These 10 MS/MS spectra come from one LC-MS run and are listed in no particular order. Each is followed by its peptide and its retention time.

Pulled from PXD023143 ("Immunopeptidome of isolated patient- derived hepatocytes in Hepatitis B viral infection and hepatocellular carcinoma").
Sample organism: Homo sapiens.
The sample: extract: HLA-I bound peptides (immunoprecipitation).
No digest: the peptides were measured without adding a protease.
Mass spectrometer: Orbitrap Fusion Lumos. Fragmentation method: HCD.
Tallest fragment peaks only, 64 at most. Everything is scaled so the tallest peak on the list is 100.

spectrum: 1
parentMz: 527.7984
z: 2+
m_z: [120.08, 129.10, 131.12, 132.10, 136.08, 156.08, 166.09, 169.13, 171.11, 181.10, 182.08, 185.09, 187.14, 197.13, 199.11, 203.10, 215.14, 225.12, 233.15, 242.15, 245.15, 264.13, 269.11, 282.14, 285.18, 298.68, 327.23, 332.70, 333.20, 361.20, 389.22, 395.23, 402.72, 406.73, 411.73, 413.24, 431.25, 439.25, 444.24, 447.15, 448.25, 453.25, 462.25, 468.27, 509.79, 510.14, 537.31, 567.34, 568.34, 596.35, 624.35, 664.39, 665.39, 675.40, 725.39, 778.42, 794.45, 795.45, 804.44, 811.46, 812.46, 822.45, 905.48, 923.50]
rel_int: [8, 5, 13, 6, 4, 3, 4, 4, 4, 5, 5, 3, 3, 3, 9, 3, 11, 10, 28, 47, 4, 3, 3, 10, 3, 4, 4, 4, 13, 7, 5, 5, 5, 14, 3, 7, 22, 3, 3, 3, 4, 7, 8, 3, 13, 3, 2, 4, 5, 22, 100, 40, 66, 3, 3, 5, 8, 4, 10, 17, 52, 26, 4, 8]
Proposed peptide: SPRSPVPTTL
Confidence: firm, 99%
Not ruled out: none close
Interpreted peaks:
y1: 132.10
y2: 233.15
y4: 431.25
b2: 185.09
b6: 624.35
b7++: 361.20
b8: 822.45
b8++: 411.73
b9: 923.50
b9++: 462.25
y2-H2O: 215.14
y4-H2O: 413.24
b8-H2O: 804.44
b8-H2O++: 402.72
b9-H2O: 905.48
b9-H2O++: 453.25
a6: 596.35
a8: 794.45
internal-PVPT: 395.23
internal-PRSPV: 537.31
Likely co-fragmented peptide: LQFPVGRVH (2+, m/z 526.80): y1 156.08, b2 242.15, b3 389.22, y4 468.27, y5 567.34, y6 664.39, y7 811.46
RT: 51.6 min

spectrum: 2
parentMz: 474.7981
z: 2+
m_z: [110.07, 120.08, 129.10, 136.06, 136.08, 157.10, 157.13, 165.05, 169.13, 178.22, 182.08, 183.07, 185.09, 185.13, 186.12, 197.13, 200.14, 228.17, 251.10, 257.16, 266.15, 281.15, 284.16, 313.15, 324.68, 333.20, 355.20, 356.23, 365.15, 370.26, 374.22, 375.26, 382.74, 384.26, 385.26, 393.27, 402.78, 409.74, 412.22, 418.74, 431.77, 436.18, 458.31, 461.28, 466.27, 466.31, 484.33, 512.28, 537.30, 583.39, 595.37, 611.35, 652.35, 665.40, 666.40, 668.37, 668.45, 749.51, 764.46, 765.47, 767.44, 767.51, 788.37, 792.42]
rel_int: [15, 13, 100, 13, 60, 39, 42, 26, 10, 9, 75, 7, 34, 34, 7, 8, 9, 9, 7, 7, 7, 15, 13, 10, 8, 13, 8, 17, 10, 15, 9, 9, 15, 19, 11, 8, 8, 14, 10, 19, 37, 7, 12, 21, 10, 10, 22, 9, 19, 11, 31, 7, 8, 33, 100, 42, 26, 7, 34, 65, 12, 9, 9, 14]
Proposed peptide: ALVKAGKVY
Confidence: firm, 99%
Not ruled out: none close
Interpreted peaks:
y1: 182.08
y2: 281.15
y5: 537.30
y6: 665.40
y6++: 333.20
y7: 764.46
y7++: 382.74
b2: 185.13
b7: 668.45
b8: 767.51
b8++: 384.26
b8-H2O: 749.51
b8-H2O++: 375.26
a2: 157.13
internal-KAG: 257.16
internal-VKAG: 356.23
internal-KAGK: 385.26
Y immonium: 136.08
RT: 35.4 min

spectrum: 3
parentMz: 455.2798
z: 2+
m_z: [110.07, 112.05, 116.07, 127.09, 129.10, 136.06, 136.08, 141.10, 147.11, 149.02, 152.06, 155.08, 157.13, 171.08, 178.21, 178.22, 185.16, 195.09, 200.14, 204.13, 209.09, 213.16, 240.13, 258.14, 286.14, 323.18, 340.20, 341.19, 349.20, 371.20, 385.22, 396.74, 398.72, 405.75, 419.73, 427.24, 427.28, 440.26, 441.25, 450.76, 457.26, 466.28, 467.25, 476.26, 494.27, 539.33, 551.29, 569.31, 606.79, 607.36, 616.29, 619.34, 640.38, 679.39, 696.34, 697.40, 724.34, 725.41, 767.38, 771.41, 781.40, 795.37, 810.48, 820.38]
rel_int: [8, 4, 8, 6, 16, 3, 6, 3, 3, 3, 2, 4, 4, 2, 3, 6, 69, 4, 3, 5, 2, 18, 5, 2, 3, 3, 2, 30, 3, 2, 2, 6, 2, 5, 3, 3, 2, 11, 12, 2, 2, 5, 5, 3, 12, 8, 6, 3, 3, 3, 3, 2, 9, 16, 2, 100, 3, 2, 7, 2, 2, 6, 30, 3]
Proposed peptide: VLGTVVHGK
Confidence: firm, 99%
Not ruled out: none close
Interpreted peaks:
y1: 147.11
y2: 204.13
y3: 341.19
y4: 440.26
y5: 539.33
y6: 640.38
y7: 697.40
y7++: 349.20
y8: 810.48
y8++: 405.75
b2: 213.16
y1-H2O: 129.10
y3-H2O: 323.18
y7-H2O: 679.39
y7-H2O++: 340.20
y8-H2O++: 396.74
a2: 185.16
internal-HG: 195.09
internal-GTV-H2O: 240.13
internal-GTV: 258.14
H immonium: 110.07
RT: 29.2 min

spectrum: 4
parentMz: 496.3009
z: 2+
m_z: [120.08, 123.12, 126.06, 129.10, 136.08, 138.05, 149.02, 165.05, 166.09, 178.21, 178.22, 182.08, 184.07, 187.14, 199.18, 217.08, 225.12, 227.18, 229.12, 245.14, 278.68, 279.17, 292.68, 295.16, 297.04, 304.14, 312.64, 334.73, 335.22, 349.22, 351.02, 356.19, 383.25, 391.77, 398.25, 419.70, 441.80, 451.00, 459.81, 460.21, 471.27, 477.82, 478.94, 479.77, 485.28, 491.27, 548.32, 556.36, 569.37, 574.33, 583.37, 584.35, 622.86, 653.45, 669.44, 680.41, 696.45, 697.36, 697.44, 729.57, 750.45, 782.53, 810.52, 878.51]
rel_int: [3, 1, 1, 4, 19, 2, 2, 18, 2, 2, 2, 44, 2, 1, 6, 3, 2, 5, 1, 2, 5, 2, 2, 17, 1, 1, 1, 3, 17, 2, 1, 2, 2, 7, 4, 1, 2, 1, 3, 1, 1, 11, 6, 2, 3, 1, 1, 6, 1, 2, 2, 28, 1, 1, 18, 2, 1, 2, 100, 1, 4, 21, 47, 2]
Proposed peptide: LQRSVLLY
Confidence: firm, 99%
Not ruled out: none close
Interpreted peaks:
y1: 182.08
y2: 295.16
y6: 750.45
y7: 878.51
b3: 398.25
b4: 485.28
b5: 584.35
b5++: 292.68
b6: 697.44
b6++: 349.22
b7: 810.52
b2-NH3: 225.12
b6-NH3: 680.41
a5: 556.36
a6: 669.44
a7: 782.53
internal-LL-CO: 199.18
internal-LL: 227.18
internal-QRSV: 471.27
Y immonium: 136.08
RT: 60.0 min

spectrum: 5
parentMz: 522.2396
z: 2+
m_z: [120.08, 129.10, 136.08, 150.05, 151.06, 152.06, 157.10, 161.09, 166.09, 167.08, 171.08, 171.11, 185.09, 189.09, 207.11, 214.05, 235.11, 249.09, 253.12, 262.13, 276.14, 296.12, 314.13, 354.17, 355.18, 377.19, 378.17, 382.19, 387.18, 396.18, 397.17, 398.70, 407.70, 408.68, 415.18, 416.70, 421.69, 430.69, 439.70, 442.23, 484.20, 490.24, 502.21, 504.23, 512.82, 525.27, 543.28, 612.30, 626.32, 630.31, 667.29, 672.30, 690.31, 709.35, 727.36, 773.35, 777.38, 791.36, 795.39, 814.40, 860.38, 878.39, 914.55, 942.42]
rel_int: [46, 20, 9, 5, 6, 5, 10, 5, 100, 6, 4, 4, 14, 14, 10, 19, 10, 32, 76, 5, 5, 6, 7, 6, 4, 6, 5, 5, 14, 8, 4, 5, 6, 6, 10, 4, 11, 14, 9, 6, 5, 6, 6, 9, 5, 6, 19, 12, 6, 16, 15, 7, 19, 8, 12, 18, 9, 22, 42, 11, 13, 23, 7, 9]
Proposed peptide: TM(+15.99)KPSETSF
Confidence: firm, 99%
Not ruled out: none close
Interpreted peaks:
y1: 166.09
y2: 253.12
y3: 354.17
y6: 667.29
y7: 795.39
y8: 942.42
b2: 249.09
b3: 377.19
b6: 690.31
b7: 791.36
b7++: 396.18
b8: 878.39
b8++: 439.70
y2-H2O: 235.11
y7-H2O: 777.38
b2-CH4SO: 185.09
b6-CH4SO: 626.32
b6-H2O: 672.30
b7-CH4SO: 727.36
b7-H2O: 773.35
b7-H2O++: 387.18
b8-CH4SO: 814.40
b8-H2O: 860.38
b8-H2O++: 430.69
prec-CH4SO++: 490.24
internal-TS-CO: 161.09
internal-TS-H2O: 171.08
internal-TS: 189.09
internal-M(+15.99)K: 276.14
internal-PSE-H2O: 296.12
internal-PSE: 314.13
internal-PSET: 415.18
internal-KPSE: 442.23
internal-PSETS: 502.21
F immonium: 120.08
RT: 34.8 min

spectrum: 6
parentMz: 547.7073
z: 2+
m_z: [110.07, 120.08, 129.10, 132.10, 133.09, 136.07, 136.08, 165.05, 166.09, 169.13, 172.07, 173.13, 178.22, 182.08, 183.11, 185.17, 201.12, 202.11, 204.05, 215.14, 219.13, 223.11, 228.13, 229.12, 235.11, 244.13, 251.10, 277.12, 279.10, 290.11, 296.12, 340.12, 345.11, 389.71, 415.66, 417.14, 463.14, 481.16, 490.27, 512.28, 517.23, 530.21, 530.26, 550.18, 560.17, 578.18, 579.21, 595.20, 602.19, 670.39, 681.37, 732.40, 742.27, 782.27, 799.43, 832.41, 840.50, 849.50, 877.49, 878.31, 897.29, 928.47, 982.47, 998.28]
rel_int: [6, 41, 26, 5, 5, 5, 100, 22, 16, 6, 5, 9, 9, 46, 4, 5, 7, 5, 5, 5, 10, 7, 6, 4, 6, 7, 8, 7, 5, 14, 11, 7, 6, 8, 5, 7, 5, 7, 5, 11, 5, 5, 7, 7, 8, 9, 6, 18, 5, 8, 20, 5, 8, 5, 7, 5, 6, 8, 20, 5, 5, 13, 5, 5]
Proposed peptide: YSDDNFGNY
Confidence: firm, 99%
Not ruled out: none close
Interpreted peaks:
y1: 182.08
y2: 296.12
b2: 251.10
b4: 481.16
b5: 595.20
b6: 742.27
y2-NH3: 279.10
b5-NH3: 578.18
b7-NH3: 782.27
a2: 223.11
internal-GN: 172.07
internal-DDN: 345.11
F immonium: 120.08
Y immonium: 136.08
RT: 54.3 min

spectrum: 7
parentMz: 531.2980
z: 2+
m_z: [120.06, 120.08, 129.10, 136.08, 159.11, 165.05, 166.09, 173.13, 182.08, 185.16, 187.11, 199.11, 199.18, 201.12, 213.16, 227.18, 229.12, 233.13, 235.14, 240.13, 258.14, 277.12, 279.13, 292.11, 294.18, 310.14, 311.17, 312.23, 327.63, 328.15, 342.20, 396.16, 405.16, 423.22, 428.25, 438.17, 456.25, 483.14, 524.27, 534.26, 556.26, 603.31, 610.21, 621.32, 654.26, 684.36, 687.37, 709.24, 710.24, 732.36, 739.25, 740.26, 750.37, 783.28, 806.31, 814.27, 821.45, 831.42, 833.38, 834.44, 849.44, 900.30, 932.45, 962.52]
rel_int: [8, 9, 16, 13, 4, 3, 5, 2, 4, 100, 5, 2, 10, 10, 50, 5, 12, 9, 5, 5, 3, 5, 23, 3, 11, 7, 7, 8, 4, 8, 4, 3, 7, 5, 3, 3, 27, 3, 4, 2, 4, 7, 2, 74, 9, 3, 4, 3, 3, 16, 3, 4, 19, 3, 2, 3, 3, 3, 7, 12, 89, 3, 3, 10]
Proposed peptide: VIVEPTEKF
Confidence: firm, 99%
Not ruled out: none close
Interpreted peaks:
y1: 166.09
y2: 294.18
y3: 423.22
y4: 524.27
y5: 621.32
y5++: 311.17
y6: 750.37
y7: 849.44
y8: 962.52
b2: 213.16
b3: 312.23
y5-H2O: 603.31
y6-H2O: 732.36
y7-H2O: 831.42
a2: 185.16
internal-PT: 199.11
internal-VE-CO: 201.12
internal-VE: 229.12
internal-EK-H2O: 240.13
internal-EK: 258.14
internal-EPT-H2O: 310.14
internal-EPT: 328.15
internal-IVE: 342.20
internal-PTEK: 456.25
F immonium: 120.08
RT: 54.1 min

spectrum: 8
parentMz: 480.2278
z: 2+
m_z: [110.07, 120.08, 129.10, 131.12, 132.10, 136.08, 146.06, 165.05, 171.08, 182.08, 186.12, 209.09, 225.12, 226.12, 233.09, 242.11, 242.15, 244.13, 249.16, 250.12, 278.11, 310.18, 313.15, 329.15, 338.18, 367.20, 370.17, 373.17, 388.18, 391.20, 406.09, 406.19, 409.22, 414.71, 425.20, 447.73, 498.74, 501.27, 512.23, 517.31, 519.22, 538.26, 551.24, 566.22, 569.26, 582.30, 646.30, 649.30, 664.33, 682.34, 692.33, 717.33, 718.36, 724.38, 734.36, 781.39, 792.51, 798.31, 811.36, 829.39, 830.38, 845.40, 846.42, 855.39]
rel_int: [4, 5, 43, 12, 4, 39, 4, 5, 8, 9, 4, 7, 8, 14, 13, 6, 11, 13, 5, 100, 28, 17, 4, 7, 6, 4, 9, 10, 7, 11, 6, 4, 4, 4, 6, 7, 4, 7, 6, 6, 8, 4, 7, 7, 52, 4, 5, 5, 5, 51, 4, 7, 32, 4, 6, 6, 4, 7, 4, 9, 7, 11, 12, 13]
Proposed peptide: NYIGSDKY
Confidence: firm, 99%
Not ruled out: none close
Interpreted peaks:
y1: 182.08
y2: 310.18
y3: 425.20
y4: 512.23
y5: 569.26
y6: 682.34
y7: 845.40
b2: 278.11
b3: 391.20
y5-H2O: 551.24
y6-H2O: 664.33
a2: 250.12
internal-DK: 244.13
internal-IGSD: 373.17
internal-GSDK: 388.18
Y immonium: 136.08
RT: 39.3 min

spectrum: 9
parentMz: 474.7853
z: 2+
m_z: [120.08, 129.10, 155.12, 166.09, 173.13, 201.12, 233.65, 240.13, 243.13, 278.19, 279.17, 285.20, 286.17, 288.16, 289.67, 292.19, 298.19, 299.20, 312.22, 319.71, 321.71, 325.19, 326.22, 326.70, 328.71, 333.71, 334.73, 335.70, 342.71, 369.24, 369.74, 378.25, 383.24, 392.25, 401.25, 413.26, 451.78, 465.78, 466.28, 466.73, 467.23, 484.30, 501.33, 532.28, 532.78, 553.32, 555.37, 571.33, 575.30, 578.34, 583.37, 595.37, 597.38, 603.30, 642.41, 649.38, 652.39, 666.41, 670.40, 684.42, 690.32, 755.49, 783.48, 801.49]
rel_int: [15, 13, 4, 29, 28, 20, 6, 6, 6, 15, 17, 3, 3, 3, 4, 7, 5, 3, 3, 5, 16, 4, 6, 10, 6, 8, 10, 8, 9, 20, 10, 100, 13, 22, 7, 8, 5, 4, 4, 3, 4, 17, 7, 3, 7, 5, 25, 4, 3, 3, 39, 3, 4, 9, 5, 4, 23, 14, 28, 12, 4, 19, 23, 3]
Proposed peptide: RQKAVSLF
Confidence: good, 95%
Not ruled out: none close
Interpreted peaks:
y1: 166.09
y2: 279.17
b3: 413.26
b4: 484.30
b5: 583.37
b5++: 292.19
b6: 670.40
b6++: 335.70
b7: 783.48
b7++: 392.25
b4-H2O++: 233.65
b6-H2O: 652.39
b6-H2O++: 326.70
b7-H2O++: 383.24
a5: 555.37
a6: 642.41
a7: 755.49
prec-H2O++: 465.78
F immonium: 120.08
prec-H2O++ isotope: 466.28
RT: 47.7 min

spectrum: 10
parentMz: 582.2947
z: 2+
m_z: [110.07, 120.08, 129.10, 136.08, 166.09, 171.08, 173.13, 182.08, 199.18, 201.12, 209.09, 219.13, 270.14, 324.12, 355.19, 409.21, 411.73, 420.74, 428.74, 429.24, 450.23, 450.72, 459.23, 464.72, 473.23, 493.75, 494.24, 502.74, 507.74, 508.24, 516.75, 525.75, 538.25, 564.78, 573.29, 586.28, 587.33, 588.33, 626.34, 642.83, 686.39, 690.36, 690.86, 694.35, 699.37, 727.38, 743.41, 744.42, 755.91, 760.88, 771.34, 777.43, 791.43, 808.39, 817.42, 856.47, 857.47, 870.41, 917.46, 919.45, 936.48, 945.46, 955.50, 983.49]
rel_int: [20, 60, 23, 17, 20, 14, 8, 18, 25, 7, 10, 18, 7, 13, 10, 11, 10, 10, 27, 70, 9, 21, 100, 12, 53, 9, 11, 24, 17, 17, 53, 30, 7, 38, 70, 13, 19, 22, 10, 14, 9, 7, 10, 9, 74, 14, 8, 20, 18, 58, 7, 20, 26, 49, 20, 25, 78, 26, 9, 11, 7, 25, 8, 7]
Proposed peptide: (-17.03)-QPDLTRNHSL
Confidence: firm, 99%
Not ruled out: none close
Interpreted peaks:
y2: 219.13
y5: 626.34
y6: 727.38
y7++: 420.74
y8: 955.50
b2: 209.09
b3: 324.12
b5: 538.25
b6: 694.35
b7: 808.39
b8: 945.46
b8++: 473.23
b9++: 516.75
y2-H2O: 201.12
y6-H2O++: 355.19
y7-H2O++: 411.73
b8-NH3++: 464.72
b9-H2O++: 507.74
b9-NH3++: 508.24
a8: 917.46
prec-H2O++: 573.29
H immonium: 110.07
RT: 48.8 min